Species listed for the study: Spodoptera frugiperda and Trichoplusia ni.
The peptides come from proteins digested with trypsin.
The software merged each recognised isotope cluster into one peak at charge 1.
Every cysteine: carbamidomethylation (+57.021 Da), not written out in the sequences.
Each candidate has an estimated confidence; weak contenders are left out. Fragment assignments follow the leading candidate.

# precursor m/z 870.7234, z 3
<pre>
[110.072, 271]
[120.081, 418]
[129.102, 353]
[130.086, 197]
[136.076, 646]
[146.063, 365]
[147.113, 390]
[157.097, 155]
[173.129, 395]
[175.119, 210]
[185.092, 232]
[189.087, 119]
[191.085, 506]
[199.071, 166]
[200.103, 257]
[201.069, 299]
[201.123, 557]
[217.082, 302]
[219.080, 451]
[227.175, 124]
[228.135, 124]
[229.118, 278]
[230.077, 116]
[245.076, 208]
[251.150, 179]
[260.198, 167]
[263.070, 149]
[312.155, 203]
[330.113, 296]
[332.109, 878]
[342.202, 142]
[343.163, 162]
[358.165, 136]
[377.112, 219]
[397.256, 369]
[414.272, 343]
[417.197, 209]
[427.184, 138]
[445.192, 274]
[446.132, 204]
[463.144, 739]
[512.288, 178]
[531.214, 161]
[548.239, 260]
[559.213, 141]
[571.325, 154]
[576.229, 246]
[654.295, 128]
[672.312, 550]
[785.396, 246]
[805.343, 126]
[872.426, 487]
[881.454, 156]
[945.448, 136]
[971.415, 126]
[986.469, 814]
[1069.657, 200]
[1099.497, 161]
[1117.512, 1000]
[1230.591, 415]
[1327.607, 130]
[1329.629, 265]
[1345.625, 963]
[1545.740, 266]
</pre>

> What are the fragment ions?
H immonium at 110.072 | y1-H2O at 129.102 | y1-NH3 at 130.086 | y1 at 147.113 | int(SI-CO) at 173.129 | int(SE-CO) at 189.087 | a2 at 191.085 | int(SE-H2O) at 199.071 | b2-H2O at 201.069 | int(SI) at 201.123 | int(SE) at 217.082 | b2 at 219.080 | int(IL) at 227.175 | int(LN) at 228.135 | int(DI) at 229.118 | int(ND) at 230.077 | int(ED) at 245.076 | int(HI) at 251.150 | y2 at 260.198 | int(DM(+15.99)) at 263.070 | b3-H2O at 330.113 | int(SED) at 332.109 | int(DIL) at 342.202 | int(LND) at 343.163 | int(NDM(+15.99)) at 377.112 | y3 at 397.256 | int(SEDI) at 445.192 | b4 at 463.144 | y4 at 512.288 | a5 at 548.239 | b5 at 576.229 | y5-H2O at 654.295 | y5 at 672.312 | y6 at 785.396 | y7 at 872.426 | y8 at 986.469 | y9-H2O at 1099.497 | y9 at 1117.512 | y10 at 1230.591 | y11-H2O at 1327.607 | y11 at 1345.625 | y13 at 1545.740

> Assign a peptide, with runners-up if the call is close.
1. MSEDILNDM(+15.99)SIDIMNSLCDHIK	0.99

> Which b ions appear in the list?
b2, b4 and b5.

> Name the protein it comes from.
HEAT repeat-containing protein 1 (LOC118273315, A0A9R0DAE5, Spodoptera frugiperda), residues 312 to 333 (shared; other genes: 1).

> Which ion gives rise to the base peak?
At m/z 1117.512 the ion is y9, which denotes the last 9 residues (MNSLCDHIK), charge 1+.

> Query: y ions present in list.
y1, y2, y3, y4, y5, y6, y7, y8, y9, y10, y11 and y13.